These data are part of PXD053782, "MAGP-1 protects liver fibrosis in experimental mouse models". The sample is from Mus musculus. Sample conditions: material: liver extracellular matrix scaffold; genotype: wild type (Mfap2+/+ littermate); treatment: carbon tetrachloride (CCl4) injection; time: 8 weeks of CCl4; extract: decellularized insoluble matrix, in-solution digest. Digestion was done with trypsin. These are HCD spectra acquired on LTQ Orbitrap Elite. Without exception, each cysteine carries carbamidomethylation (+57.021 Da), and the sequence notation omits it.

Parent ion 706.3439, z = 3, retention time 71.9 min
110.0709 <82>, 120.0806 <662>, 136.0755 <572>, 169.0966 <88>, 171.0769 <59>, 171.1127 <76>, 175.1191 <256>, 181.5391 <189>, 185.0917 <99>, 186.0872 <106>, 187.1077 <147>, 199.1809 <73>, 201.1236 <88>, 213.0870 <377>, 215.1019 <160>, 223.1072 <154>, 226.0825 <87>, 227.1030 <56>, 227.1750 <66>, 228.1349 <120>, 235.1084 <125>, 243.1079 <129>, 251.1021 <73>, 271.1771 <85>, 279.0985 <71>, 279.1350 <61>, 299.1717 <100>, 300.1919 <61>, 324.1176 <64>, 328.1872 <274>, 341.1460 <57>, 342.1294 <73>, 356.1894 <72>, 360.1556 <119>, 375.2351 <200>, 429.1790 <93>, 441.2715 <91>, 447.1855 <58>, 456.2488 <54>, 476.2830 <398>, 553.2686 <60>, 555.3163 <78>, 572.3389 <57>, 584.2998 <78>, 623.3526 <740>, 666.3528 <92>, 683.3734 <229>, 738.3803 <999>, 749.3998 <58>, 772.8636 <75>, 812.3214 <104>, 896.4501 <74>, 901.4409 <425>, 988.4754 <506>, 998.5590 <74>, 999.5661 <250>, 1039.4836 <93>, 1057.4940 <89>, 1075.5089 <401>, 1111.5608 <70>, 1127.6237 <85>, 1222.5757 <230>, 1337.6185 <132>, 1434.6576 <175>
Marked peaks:
ion	m/z
y1 +R	175.12
y3 +SI	375.24
y4 +T	476.28
y5 +F	623.35
y6 +D	738.38
y7 +Y	901.44
y8 +S	988.48
y9 +S	1075.51
y10 +F	1222.58
y12 +PD	1434.66
b2 +VD	215.10
b3 +I	328.19
b4 +L	441.27
b5 +N	555.32
b6 +Q	683.37
y2-NH3	271.18
y9-H2O	1057.49
b6-NH3	666.35
a2	187.11
a3	300.19
internal PD-CO	185.09
internal IL-CO	199.18
internal SI	201.12
internal PD	213.09
internal SY-CO	223.11
internal IL	227.18
internal LN	228.13
internal FS	235.11
internal NQ	243.11
internal SY	251.10
internal YD	279.10
internal QPD	341.15
internal PDF	360.16
internal PDFS	447.19
internal DILN	456.25
immonium F	120.08
immonium Y	136.08
Matches:
1. VDILNQPDFSSYDFTSIR: 0.99
Monoisotopic mass: 2116.0113 Da; Explained intensity: 78%; Cleavages seen: 14 of 17; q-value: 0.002; Protein: Medium-chain acyl-CoA ligase ACSF2, mitochondrial (Acsf2, Q8VCW8); Protein's organism: Mus musculus; Specificity: one end was not made by the enzyme; Order taken from the database: V1-D2, P7-D8, S16-I17